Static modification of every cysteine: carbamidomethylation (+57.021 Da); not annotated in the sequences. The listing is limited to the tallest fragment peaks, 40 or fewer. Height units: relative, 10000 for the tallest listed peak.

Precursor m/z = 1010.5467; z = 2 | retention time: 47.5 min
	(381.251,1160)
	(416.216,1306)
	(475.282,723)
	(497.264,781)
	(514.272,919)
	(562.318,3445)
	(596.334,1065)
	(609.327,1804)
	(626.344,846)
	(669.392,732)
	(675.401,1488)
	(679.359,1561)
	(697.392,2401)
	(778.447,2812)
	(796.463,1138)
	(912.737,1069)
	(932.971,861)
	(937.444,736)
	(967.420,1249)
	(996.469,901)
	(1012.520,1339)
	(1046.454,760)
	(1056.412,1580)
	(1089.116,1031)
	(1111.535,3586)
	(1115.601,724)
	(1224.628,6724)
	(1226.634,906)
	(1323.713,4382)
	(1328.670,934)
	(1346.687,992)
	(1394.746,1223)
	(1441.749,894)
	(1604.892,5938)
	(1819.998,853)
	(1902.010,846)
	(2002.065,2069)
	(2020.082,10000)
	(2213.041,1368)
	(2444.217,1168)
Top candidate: SITNPLAVLCEFISQSIK (99%)
Modified residues: only the fixed ones
Elemental formula: C90H150N22O28S
Monoisotopic mass: 2019.0711 Da
Intensity explained: 70%
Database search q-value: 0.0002
Protein match: Apolipoprotein B-100 (APOB, P04114)
Protein positions: 3185-3202
Observed mass: 2019.079 Da
Peptide ends: one end was not made by the enzyme
Order not shown by the fragments: S1-I2, T3-N4, P5-L6, C10-F12, Q15-K18
Fragment matches: 381.251: PLAV internal, 416.216: b4, 475.282: y4, 562.318: y5, 609.327: b6-NH3, 626.344: b6, 669.392: a7, 675.401: y6, 697.392: b7, 778.447: b8-H2O, 796.463: b8, 1111.535: y9, 1224.628: y10, 1323.713: y11, 1328.670: b12-NH3, 1394.746: y12, 1441.749: b13-NH3, 1604.892: y14, 1819.998: y16, 2020.082: precursor

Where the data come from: This sample is of Homo sapiens origin. Digest: trypsin. Instrument | maXis.